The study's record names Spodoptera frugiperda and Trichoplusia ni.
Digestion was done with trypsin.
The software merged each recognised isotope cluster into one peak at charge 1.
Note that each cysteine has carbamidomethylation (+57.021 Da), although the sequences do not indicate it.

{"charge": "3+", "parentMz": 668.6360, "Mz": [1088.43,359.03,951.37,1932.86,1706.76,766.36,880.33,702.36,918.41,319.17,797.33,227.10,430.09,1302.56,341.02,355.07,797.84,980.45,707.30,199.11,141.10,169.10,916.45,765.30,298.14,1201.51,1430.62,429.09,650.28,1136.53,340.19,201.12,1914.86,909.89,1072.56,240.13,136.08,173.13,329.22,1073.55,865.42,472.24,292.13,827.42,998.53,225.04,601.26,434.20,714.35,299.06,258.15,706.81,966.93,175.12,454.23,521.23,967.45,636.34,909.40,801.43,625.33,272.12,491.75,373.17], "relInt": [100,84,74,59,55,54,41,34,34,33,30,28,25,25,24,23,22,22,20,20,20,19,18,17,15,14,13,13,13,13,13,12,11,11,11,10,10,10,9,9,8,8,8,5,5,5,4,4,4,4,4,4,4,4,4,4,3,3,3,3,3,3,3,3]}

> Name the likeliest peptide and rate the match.
APELYQTLHADDESDGSR (0.99)

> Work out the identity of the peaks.
136.08 = imm(Y) | 141.10 = a_2 | 169.10 = b_2 | 175.12 = y_1 | 199.11 = int. PE-CO | 227.10 = int. PE | 292.13 = int. YQ | 298.14 = b_3 | 319.17 = y_3 | 340.19 = int. PEL | 434.20 = y_4 | 521.23 = y_5 | 601.26 = y_11++ | 650.28 = y_6 | 706.81 = y_13-H2O++ | 707.30 = y_13-NH3++ | 765.30 = y_7 | 880.33 = y_8 | 909.40 = y_16-H2O++ | 909.89 = y_16-NH3++ | 918.41 = y_16++ | 951.37 = y_9 | 966.93 = y_17++ | 1088.43 = y_10 | 1201.51 = y_11 | 1302.56 = y_12 | 1430.62 = y_13 | 1706.76 = y_15 | 1914.86 = y_17-H2O | 1932.86 = y_17

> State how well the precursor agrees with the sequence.
Calculated m/z: 668.6362; error: -0.3 ppm.

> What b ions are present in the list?
b2 and b3.